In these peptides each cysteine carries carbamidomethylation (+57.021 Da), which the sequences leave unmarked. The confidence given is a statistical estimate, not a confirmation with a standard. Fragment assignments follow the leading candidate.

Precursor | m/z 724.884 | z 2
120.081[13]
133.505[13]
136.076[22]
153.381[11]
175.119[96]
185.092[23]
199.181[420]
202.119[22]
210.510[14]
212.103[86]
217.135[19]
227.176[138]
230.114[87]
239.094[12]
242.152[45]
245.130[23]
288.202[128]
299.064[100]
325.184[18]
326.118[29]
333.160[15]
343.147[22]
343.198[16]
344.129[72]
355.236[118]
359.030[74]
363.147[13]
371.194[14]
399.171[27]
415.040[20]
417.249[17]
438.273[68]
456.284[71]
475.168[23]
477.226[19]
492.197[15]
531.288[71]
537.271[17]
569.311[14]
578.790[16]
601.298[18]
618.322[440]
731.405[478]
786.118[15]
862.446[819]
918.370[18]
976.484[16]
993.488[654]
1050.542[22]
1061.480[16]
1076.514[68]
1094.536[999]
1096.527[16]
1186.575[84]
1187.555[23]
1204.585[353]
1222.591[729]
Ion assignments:
m/z 175.119: y1
m/z 199.181: a2
m/z 202.119: int. QT-CO
m/z 212.103: int. QT-H2O
m/z 227.176: b2
m/z 230.114: int. QT
m/z 242.152: int. IQ
m/z 288.202: y2
m/z 343.198: int. IQT
m/z 355.236: b3
m/z 417.249: y3
m/z 438.273: b4-H2O
m/z 456.284: b4
m/z 492.197: int. QTMM
m/z 531.288: y4
m/z 569.311: b5-H2O
m/z 601.298: y5-NH3
m/z 618.322: y5
m/z 731.405: y6
m/z 862.446: y7
m/z 993.488: y8
m/z 1076.514: y9-H2O
m/z 1094.536: y9
m/z 1204.585: y10-H2O
m/z 1222.591: y10
Candidates:
1. LIQTMMLSNELR - firm, 99%
Modifications: none
Calculated mass: 1447.7527 Da
Bond coverage: 10 of 11
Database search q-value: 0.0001
Precursor neutral mass: 1447.753 Da
Order not fixed by the main ion series: none

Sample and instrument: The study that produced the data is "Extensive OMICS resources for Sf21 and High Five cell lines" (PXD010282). The study's record names Spodoptera frugiperda and Trichoplusia ni. The sample: strain: High Five; material: cells; extract: tryptic peptides, high pH reversed-phase prefractionated; method: MaxQuant Andromeda peak list, HCD FTMS. The digestion used trypsin. The peak lists were processed by MaxQuant, which moves fragments of known charge to their 1+ m/z.